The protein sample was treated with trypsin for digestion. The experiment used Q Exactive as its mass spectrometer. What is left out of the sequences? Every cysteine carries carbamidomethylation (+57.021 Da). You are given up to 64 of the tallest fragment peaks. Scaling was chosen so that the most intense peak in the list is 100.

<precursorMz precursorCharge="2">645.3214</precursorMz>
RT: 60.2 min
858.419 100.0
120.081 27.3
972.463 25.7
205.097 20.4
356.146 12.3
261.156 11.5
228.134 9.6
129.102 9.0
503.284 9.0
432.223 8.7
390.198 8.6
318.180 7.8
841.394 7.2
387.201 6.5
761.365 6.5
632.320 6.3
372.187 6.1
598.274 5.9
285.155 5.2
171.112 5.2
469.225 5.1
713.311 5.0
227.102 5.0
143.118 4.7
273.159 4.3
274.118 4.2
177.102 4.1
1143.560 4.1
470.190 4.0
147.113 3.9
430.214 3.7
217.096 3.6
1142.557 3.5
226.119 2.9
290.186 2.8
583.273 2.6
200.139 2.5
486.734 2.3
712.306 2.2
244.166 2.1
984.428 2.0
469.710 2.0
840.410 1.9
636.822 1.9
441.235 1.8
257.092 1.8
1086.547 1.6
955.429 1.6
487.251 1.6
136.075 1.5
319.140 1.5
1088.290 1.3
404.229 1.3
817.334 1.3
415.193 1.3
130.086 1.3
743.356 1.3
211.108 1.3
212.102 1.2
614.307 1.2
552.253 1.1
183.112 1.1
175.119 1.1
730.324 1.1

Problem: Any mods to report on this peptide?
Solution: No reportable modification.

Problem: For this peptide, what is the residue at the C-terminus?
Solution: K = lysine.

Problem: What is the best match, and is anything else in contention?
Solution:
1. FGINPEEIENK: 0.99

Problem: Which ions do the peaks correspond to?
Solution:
y7+ 858.42
Imm-F 120.08
y8+ 972.46
b2+ 205.10
internal PEE 356.15
y2+ 261.16
internal IN 228.13
y1-H2O+ 129.10
y4+ 503.28
b4+ 432.22
y3+ 390.20
b3+ 318.18
y7-NH3+ 841.39
y6+ 761.37
y5+ 632.32
y3-H2O+ 372.19
internal PEEIE 598.27
internal GIN 285.16
internal GI 171.11
internal PEEI 469.23
internal PE 227.10
internal GI-CO 143.12
a2+ 177.10
y10+ iso1 1143.56
internal NPEE 470.19
y1+ 147.11
y10+ 1142.56
a3+ 290.19
internal IN-CO 200.14
y8++ 486.73
y7-H2O+ 840.41
y8-NH3+ 955.43
a4+ 404.23
b4-NH3+ 415.19
y1-NH3+ 130.09
y6-H2O+ 743.36
internal NP 212.10
y5-H2O+ 614.31

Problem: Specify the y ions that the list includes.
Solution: y1, y2, y3, y4, y5, y6, y7, y8 and y10.

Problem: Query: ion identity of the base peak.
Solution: The annotation at m/z 858.419 is y7+, which stands for the last 7 residues (PEEIENK), charge 1+.

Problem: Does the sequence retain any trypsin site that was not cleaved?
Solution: Missed cleavages: none.

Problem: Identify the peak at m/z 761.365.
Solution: For m/z 761.365, the assignment is y6+: the last 6 residues (EEIENK), charge 1+.